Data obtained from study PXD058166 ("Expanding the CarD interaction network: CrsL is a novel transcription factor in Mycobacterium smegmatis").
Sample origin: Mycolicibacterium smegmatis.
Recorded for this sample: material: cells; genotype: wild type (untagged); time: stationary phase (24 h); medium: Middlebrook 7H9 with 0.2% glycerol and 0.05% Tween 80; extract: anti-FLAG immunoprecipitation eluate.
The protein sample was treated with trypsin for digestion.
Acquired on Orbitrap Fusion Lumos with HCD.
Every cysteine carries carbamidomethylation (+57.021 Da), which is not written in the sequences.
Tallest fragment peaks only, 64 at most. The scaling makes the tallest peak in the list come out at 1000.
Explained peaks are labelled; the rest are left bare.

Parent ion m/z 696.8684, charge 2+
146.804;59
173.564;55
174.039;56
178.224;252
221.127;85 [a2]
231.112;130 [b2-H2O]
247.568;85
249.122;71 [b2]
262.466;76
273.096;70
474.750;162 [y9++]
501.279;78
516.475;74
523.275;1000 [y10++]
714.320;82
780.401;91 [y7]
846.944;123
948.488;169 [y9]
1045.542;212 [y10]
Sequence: FTVPPAWAAFTGK
Certainty: fairly confident, 90%
Other contenders: none found
Molecular formula: C69H97N15O16
Monoisotopic mass: 1391.7238 Da
Error: -1.1 ppm
Share of listed intensity explained: 66%
Cleavages seen: 4 of 12
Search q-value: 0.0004
Taxon: Mycolicibacterium smegmatis
Measured neutral mass: 1391.722 Da
Order taken from the database: F1-T2, P5-A6, W7-K13